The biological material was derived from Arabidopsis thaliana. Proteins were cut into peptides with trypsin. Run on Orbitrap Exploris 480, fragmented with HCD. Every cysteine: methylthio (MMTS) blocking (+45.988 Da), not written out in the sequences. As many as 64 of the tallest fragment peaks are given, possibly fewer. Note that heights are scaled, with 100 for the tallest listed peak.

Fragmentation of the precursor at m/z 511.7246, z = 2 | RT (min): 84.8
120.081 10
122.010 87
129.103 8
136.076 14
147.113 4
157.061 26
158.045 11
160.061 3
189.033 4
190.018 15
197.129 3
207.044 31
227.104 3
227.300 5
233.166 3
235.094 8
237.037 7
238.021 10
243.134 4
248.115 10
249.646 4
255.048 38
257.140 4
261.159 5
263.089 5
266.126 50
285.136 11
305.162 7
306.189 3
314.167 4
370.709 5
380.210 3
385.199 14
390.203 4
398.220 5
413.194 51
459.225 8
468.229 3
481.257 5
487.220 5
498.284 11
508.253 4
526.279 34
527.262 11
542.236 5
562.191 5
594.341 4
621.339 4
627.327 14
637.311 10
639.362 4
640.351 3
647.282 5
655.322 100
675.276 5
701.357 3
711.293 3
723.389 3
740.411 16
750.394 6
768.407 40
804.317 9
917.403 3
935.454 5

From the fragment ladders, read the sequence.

Precursor m/z 511.7246 at 2+ works out to 1021.435 Da neutral mass.

b fragments, read from the N-terminus, starting with one proton (1.007):
b? 266.126: +265.119 = a mass that would fit H + Q
b? 413.194: +147.068 = F
b? 526.279: +113.085 = L/I
b? 655.322: +129.043 = E
b? 768.407: +113.085 = L/I
b? 917.403: +148.996 = C(+45.99)
MH+ less water exceeds the last b ion by 87.03, corresponding to S

Result: <265.119>FLELCS, incomplete where a mass is shown. I and L are not distinguished.

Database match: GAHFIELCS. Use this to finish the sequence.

Gap 265.119 -> GAH (265.117)
The whole peptide comes to 1021.436 Da, against 1021.435 measured.

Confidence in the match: 0.99
Ions assigned:
| m/z | ion |
|---|---|
| 655.322 | b6 |
| 413.194 | b4 |
| 266.126 | b3 |
| 768.407 | b7 |
| 255.048 | y2 |
| 526.279 | b5 |
| 740.411 | a7 |
| 627.327 | a6 |
| 385.199 | a4 |
| 285.136 | int(HF) |
| 498.284 | a5 |
| 527.262 | int(HFIE) |
| 248.115 | b3-H2O |
| 637.311 | b6-H2O |
| 120.081 | F immonium |
| 235.094 | int(LC-CO) |
| 237.037 | y2-H2O |
| 750.394 | b7-H2O |
| 263.089 | int(LC) |
| 398.220 | int(HFI) |
| 261.159 | int(FI) |
| 390.203 | int(FIE) |
| 257.140 | int(HF-CO) |
| 243.134 | int(IE) |
| 233.166 | int(FI-CO) |
| 917.403 | b8 |